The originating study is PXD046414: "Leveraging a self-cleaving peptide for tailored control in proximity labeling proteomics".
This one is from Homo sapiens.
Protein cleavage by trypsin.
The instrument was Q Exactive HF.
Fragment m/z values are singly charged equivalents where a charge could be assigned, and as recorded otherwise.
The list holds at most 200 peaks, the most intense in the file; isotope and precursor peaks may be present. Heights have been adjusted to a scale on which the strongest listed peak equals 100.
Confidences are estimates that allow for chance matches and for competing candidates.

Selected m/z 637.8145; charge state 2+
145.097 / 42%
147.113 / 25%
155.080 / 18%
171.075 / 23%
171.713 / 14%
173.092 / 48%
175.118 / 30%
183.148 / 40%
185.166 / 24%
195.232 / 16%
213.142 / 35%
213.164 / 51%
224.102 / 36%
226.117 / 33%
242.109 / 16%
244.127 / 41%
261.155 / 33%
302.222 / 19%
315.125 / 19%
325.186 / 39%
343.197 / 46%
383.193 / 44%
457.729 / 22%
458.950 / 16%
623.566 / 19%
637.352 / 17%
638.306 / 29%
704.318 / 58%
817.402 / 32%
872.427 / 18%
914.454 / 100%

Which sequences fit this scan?
ATSTPLGDAAENK
Estimated probability: 0.99
Alternatives: none in contention

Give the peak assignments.
145.10 a2, 147.11 y1, 155.08 b2-H2O, 173.09 b2, 244.13 y2-NH3, 261.16 y2, 383.19 internal PLGD, 457.73 y9²⁺, 704.32 y7, 817.40 y8, 914.45 y9